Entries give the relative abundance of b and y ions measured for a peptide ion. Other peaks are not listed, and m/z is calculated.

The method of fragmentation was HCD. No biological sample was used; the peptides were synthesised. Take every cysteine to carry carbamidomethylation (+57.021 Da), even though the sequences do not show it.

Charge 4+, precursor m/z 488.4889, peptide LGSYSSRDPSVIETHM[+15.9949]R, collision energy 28
- 171.113 = 22 "b2"
- 175.119 = 11 "y1"
- 230.110 = 5 "y3++"
- 258.145 = 17 "b3"
- 280.634 = 6 "y4++"
- 401.697 = 14 "y6++"
- 451.232 = 4 "y7++"
- 459.213 = 8 "y3"
- 482.230 = 21 "b9++"
- 510.916 = 11 "y13+++"
- 543.274 = 19 "y9++"
- 560.261 = 16 "y4"
- 575.280 = 11 "b11++"
- 594.281 = 44 "y15+++"
- 613.288 = 100 "y16+++"
- 689.304 = 26 "y5"
- 765.870 = 12 "y13++"
- 802.388 = 17 "y6"
- 847.402 = 13 "y14++"

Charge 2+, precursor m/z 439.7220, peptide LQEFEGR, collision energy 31
- 175.119 = 14 "y1"
- 232.140 = 22 "y2"
- 242.150 = 27 "b2"
- 254.629 = 3 "y4++"
- 371.193 = 6 "b3"
- 383.180 = 2 "y6++"
- 508.251 = 33 "y4"
- 637.294 = 100 "y5"
- 765.353 = 23 "y6"

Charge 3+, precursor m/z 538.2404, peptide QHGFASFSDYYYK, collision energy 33
- 147.113 = 36 "y1"
- 235.611 = 1 "b4++"
- 266.125 = 15 "b2"
- 271.130 = 2 "b5++"
- 310.176 = 77 "y2"
- 314.646 = 3 "b6++"
- 318.655 = 3 "y4++"
- 323.146 = 11 "b3"
- 388.180 = 1 "b7++"
- 419.685 = 3 "y6++"
- 431.696 = 1 "b8++"
- 470.215 = 12 "b4"
- 473.239 = 45 "y3"
- 489.209 = 1 "b9++"
- 493.219 = 3 "y7++"
- 541.252 = 24 "b5"
- 572.253 = 4 "y9++"
- 628.284 = 44 "b6"
- 636.303 = 55 "y4"
- 751.330 = 47 "y5"
- 775.352 = 8 "b7"
- 838.362 = 100 "y6"
- 977.411 = 2 "b9"
- 985.430 = 16 "y7"
- 1072.462 = 4 "y8"
- 1140.474 = 1 "b10"
- 1303.538 = 1 "b11"

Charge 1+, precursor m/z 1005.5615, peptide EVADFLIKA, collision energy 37
- 218.150 = 89 "y2"
- 229.118 = 63 "b2"
- 300.155 = 18 "b3"
- 331.234 = 21 "y3"
- 415.182 = 100 "b4"
- 444.318 = 6 "y4"
- 562.251 = 50 "b5"
- 591.386 = 5 "y5"
- 675.335 = 12 "b6"

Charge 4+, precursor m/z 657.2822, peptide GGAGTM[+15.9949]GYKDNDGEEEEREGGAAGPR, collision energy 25
- 115.050 = 8 "b2"
- 175.119 = 2 "y1"
- 186.087 = 13 "b3"
- 243.109 = 8 "b4"
- 329.193 = 4 "y3"
- 344.156 = 8 "b5"
- 400.230 = 2 "y4"
- 435.731 = 2 "y9++"
- 462.880 = 2 "y13+++"
- 477.703 = 4 "b10++"
- 491.192 = 4 "b6"
- 500.252 = 12 "y10++"
- 520.229 = 4 "y15+++"
- 534.724 = 3 "b11++"
- 558.243 = 4 "y16+++"
- 564.773 = 17 "y11++"
- 592.238 = 13 "b12++"
- 596.586 = 4 "y17+++"
- 629.295 = 80 "y12++"
- 639.284 = 31 "y18+++"
- 685.270 = 4 "b14++"
- 693.638 = 5 "y19+++"
- 693.816 = 17 "y13++"
- 711.277 = 4 "b8"
- 712.646 = 55 "y20+++"
- 714.353 = 3 "y8"
- 722.327 = 54 "y14++"
- 761.657 = 59 "y21+++"
- 779.840 = 27 "y15++"
- 795.340 = 37 "y22+++"
- 814.347 = 100 "y23+++"
- 836.862 = 8 "y16++"
- 838.026 = 27 "y24+++"
- 839.372 = 5 "b9"
- 894.375 = 11 "y17++"

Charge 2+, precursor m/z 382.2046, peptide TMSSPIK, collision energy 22
- 147.113 = 3 "y1"
- 233.095 = 18 "b2"
- 260.197 = 1 "y2"
- 320.127 = 1 "b3"
- 331.681 = 2 "y6++"
- 357.250 = 7 "y3"
- 444.282 = 4 "y4"
- 504.212 = 1 "b5"
- 531.314 = 100 "y5"
- 617.296 = 1 "b6"
- 662.354 = 13 "y6"

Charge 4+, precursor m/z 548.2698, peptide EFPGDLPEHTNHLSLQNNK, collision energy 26
- 147.113 = 2 "y1"
- 261.156 = 2 "y2"
- 277.118 = 9 "b2"
- 375.199 = 2 "y3"
- 408.732 = 2 "y7++"
- 435.893 = 2 "y11+++"
- 477.262 = 2 "y8++"
- 503.257 = 3 "y4"
- 511.259 = 6 "y13+++"
- 534.283 = 1 "y9++"
- 548.953 = 24 "y14+++"
- 584.807 = 3 "y10++"
- 587.296 = 2 "y15+++"
- 606.303 = 21 "y16+++"
- 616.341 = 4 "y5"
- 619.278 = 1 "b11++"
- 638.654 = 100 "y17+++"
- 653.337 = 4 "y11++"
- 703.373 = 16 "y6"
- 766.384 = 21 "y13++"
- 816.457 = 3 "y7"
- 822.926 = 2 "y14++"
- 880.440 = 4 "y15++"
- 908.950 = 7 "y16++"

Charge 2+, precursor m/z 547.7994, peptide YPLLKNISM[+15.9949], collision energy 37
- 166.053 = 100 "y1"
- 253.085 = 81 "y2"
- 261.123 = 42 "b2"
- 366.169 = 5 "y3"
- 374.207 = 17 "b3"
- 417.741 = 1 "y7++"
- 466.268 = 33 "y8++"
- 480.212 = 14 "y4"
- 487.292 = 9 "b4"
- 608.307 = 46 "y5"
- 615.386 = 4 "b5"
- 721.391 = 70 "y6"
- 729.429 = 7 "b6"
- 834.475 = 44 "y7"
- 842.513 = 4 "b7"
- 929.545 = 2 "b8"
- 931.528 = 10 "y8"

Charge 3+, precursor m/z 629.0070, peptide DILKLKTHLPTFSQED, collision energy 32
- 134.045 = 100 "y1"
- 229.118 = 57 "b2"
- 263.087 = 24 "y2"
- 342.202 = 14 "b3"
- 391.146 = 2 "y3"
- 470.297 = 5 "b4"
- 475.295 = 5 "b8++"
- 478.178 = 2 "y4"
- 531.837 = 24 "b9++"
- 580.364 = 4 "b10++"
- 583.381 = 16 "b5"
- 625.246 = 3 "y5"
- 630.887 = 32 "b11++"
- 704.422 = 41 "b12++"
- 747.938 = 40 "b13++"
- 811.967 = 31 "b14++"
- 823.347 = 3 "y7"
- 828.951 = 2 "y14++"
- 876.488 = 6 "b15++"
- 949.583 = 4 "b8"
- 1062.667 = 18 "b9"

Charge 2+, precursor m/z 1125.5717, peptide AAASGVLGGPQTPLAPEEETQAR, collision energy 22
- 175.119 = 11 "y1"
- 246.156 = 7 "y2"
- 457.241 = 19 "b6"
- 475.262 = 8 "y4"
- 570.325 = 28 "b7"
- 627.346 = 16 "b8"
- 684.367 = 22 "b9"
- 733.348 = 5 "y6"
- 783.892 = 5 "y14++"
- 812.402 = 10 "y15++"
- 840.913 = 6 "y16++"
- 897.455 = 24 "y17++"
- 909.479 = 16 "b11"
- 959.443 = 100 "y8"
- 1010.527 = 54 "b12"
- 1030.480 = 27 "y9"
- 1054.535 = 6 "y21++"
- 1220.663 = 9 "b14"
- 1240.617 = 71 "y11"
- 1291.700 = 41 "b15"
- 1341.664 = 12 "y12"
- 1566.776 = 24 "y14"
- 1623.797 = 14 "y15"
- 1680.819 = 29 "y16"
- 1793.903 = 9 "y17"

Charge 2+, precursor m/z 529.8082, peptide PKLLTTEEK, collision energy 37
- 147.113 = 20 "y1"
- 226.155 = 61 "b2"
- 276.155 = 33 "y2"
- 339.239 = 37 "b3"
- 405.198 = 13 "y3"
- 417.234 = 2 "y7++"
- 452.323 = 6 "b4"
- 481.282 = 12 "y8++"
- 506.246 = 33 "y4"
- 553.371 = 3 "b5"
- 607.293 = 53 "y5"
- 654.419 = 2 "b6"
- 720.377 = 63 "y6"
- 783.461 = 3 "b7"
- 833.461 = 100 "y7"
- 912.504 = 2 "b8"
- 961.556 = 31 "y8"

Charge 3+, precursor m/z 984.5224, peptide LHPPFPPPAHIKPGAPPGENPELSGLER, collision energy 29
- 175.119 = 10 "y1"
- 251.150 = 86 "b2"
- 348.203 = 10 "b3"
- 477.763 = 13 "b9++"
- 546.293 = 6 "b10++"
- 592.324 = 4 "b5"
- 649.323 = 3 "y12++"
- 674.383 = 5 "y6"
- 697.849 = 100 "y13++"
- 779.438 = 6 "b15++"
- 810.405 = 43 "y16++"
- 874.452 = 17 "y17++"
- 900.479 = 13 "y8"
- 954.520 = 20 "b9"
- 1014.521 = 7 "y9"
- 1132.095 = 13 "y22++"
- 1180.621 = 56 "y23++"
- 1254.156 = 10 "y24++"
- 1297.638 = 13 "y12"
- 1302.682 = 20 "y25++"
- 1351.208 = 64 "y26++"
- 1394.691 = 33 "y13"
- 1619.802 = 32 "y16"

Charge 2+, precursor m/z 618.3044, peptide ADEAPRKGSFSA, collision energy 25
- 177.087 = 6 "y2"
- 187.071 = 12 "b2"
- 316.114 = 21 "b3"
- 387.151 = 10 "b4"
- 425.233 = 10 "y8++"
- 460.751 = 36 "y9++"
- 525.272 = 100 "y10++"
- 530.265 = 9 "b10++"
- 573.781 = 12 "b11++"
- 582.786 = 29 "y11++"
- 640.305 = 4 "b6"
- 768.400 = 4 "b7"
- 825.421 = 5 "b8"
- 849.458 = 39 "y8"
- 912.453 = 4 "b9"
- 920.495 = 8 "y9"
- 1049.537 = 7 "y10"
- 1059.522 = 4 "b10"